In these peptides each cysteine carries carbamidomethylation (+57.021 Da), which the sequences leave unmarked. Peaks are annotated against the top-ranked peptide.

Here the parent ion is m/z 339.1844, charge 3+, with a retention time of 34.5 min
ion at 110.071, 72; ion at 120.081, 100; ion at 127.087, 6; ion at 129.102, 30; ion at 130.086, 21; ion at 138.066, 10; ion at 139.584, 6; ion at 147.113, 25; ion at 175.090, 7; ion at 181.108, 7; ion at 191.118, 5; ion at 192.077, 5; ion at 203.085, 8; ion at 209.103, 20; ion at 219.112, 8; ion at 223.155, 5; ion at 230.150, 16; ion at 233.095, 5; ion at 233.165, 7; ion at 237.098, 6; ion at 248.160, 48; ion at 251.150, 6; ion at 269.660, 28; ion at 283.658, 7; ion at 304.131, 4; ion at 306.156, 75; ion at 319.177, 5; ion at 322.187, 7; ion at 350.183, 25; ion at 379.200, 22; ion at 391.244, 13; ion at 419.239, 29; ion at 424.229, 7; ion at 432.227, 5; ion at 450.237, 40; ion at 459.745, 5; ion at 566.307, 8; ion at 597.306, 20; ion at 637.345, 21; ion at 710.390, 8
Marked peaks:
147.113	y1
248.160	y2
379.200	y3
450.237	y4
597.306	y5
710.390	y6
424.229	y7^2
459.745	y8^2
306.156	b3
419.239	b4
566.307	b5
283.658	b5^2
637.345	b6
319.177	b6^2
129.102	y1-H2O
130.086	y1-NH3
230.150	y2-H2O
432.227	y4-H2O
391.244	a4
175.090	AM-CO internal
181.108	AH-CO internal
191.118	FA-CO internal
203.085	AM internal
209.103	AH internal
219.112	FA internal
223.155	HL-CO internal
233.095	MT internal
251.150	HL internal
304.131	AMT internal
322.187	AHL internal
110.071	Imm-H
120.081	Imm-F
Interpretation: PAHLFAMTK, 0.99
Modifications: none | Molecular formula: C47H74N12O11S | Precursor error: -0.7 ppm | Explained intensity: 88% | From protein: Alpha-N-acetylneuraminide alpha-2,8-sialyltransferase (ST8SIA1, Q92185)

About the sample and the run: The analysed material came from Homo sapiens. Ions fragmented via HCD.